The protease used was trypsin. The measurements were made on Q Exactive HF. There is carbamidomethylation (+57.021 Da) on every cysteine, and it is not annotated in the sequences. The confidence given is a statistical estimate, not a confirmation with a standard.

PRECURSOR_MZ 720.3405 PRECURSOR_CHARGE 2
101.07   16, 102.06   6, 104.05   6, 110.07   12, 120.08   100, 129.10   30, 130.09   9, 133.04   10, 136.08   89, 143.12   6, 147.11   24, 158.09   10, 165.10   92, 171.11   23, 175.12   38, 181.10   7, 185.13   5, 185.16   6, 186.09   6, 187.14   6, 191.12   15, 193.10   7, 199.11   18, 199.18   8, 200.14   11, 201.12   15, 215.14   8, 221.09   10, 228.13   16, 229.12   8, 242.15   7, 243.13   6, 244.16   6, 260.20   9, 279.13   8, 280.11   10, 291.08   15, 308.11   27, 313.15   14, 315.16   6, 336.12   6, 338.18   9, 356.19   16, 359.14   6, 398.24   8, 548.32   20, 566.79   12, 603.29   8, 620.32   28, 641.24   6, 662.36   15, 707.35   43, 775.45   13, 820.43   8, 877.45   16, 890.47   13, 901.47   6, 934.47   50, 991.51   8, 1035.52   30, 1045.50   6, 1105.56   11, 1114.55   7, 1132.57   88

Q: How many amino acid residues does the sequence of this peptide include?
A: Residue count: 13.

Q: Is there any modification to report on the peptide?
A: Modifications to report: none.

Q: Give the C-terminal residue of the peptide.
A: The residue is arginine (R).

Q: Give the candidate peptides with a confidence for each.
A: FCPTGGISPANYR
Estimated confidence: 99%

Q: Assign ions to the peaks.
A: 120.08 -> Imm-F | 133.04 -> Imm-C(cam) | 136.08 -> Imm-Y | 143.12 -> int GI-CO | 158.09 -> y1-NH3 | 171.11 -> int GI | 175.12 -> y1 | 181.10 -> int PT-H2O | 186.09 -> int AN | 199.11 -> int PT | 201.12 -> int IS | 228.13 -> int GGI | 280.11 -> a2 | 308.11 -> b2 | 313.15 -> int PTGG | 315.16 -> int GGIS | 338.18 -> y2 | 359.14 -> int CPT | 566.79 -> y11²⁺ | 603.29 -> y5-NH3 | 620.32 -> y5 | 707.35 -> y6 | 820.43 -> y7 | 877.45 -> y8 | 934.47 -> y9 | 1035.52 -> y10 | 1114.55 -> y11-H2O | 1132.57 -> y11

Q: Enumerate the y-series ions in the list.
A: y1, y2, y5, y6, y7, y8, y9, y10 and y11.